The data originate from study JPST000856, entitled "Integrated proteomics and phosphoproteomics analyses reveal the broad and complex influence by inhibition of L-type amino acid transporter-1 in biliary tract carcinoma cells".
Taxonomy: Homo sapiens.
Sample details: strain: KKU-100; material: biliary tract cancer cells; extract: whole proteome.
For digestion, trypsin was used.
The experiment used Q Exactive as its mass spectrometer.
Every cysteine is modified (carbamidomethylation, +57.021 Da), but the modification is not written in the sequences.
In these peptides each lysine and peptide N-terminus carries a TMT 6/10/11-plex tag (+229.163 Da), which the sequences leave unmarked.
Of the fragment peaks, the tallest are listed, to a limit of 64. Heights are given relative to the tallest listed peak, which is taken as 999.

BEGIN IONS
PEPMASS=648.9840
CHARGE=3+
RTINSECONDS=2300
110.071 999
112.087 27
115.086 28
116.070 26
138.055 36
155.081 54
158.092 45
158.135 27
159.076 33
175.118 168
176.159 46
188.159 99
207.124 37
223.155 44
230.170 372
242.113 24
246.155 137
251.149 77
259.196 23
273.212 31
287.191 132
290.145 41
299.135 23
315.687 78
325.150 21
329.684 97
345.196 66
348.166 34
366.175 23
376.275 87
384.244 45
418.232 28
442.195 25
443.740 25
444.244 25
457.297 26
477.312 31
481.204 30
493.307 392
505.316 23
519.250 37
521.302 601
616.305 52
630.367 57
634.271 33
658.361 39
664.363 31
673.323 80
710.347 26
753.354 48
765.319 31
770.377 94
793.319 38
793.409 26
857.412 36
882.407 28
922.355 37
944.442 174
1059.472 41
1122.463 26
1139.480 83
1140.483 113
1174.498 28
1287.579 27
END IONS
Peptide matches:
1. GPHHLDN(deam)SSPGPGSEAR (confidence 99%)
PTMs: deamidation on N7
Molecular formula: C78[13C]4H126N25[15N]O29
Source protein: Ataxin-2-like protein (ATXN2L, Q8WWM7)
Location: 383-399
Observed mass: 1943.930 Da
Residues whose order the peaks leave open: G13-E15
Fragment annotation: 110.071 Imm-H, 112.087 Imm-R-NH3, 155.081 internal PG, 158.092 y1-NH3, 175.118 y1, 223.155 internal HL-CO, 230.170 whole tag, 242.113 internal SPG, 246.155 y2, 251.149 internal HL, 259.196 a1, 287.191 b1, 299.135 internal GPGS, 329.684 b4++, 366.175 internal HLD, 384.244 b2, 442.195 internal PGSEA, 443.740 b6++, 444.244 b6++ 13C, 481.204 internal HLDN(deam), 493.307 a3, 519.250 y5, 521.302 b3, 616.305 y6, 630.367 a4, 658.361 b4, 673.323 y7, 753.354 y8-NH3, 770.377 y8, 857.412 y9, 944.442 y10, 1059.472 y11, 1174.498 y12, 1287.579 y13